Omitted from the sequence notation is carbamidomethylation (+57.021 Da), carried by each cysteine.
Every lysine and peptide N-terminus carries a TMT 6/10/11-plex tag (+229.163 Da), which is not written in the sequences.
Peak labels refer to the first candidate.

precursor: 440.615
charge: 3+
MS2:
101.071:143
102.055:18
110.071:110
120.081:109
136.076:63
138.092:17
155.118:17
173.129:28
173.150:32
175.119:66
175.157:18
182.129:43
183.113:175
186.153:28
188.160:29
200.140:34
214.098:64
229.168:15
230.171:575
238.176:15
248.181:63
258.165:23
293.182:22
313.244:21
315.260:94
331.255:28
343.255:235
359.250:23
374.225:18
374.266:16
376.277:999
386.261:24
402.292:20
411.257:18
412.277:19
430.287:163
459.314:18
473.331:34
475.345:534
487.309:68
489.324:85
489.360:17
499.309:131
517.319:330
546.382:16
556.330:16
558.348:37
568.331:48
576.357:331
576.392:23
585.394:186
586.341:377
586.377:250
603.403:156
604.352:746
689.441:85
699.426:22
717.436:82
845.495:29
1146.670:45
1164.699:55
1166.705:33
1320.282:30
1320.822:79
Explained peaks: imm(Q) 101.071; intact tag 230.171; y2++ 238.176; a1 315.260; b1 343.255; y1-NH3 359.250; y1 376.277; a2 402.292; b2-H2O 412.277; b2 430.287; y2 475.345; a3 489.324; b3-H2O 499.309; b3 517.319; a4 576.357; y3-H2O 585.394; b4-H2O 586.341; y3-NH3 586.377; y3 603.403; b4 604.352; a5 689.441; b5-H2O 699.426; b5 717.436; b6 845.495
Putative IDs:
1. LSSSIQVK - 99%
Matched intensity: 78%; Bonds covered: 7 of 7; Protein's organism: Homo sapiens; Order not shown by the fragments: none

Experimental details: This one is from Homo sapiens. Peptides were generated by digestion with trypsin. Mass spectrometer used: Q Exactive HF-X. Charge deconvolution was applied to those fragments whose charge was readable.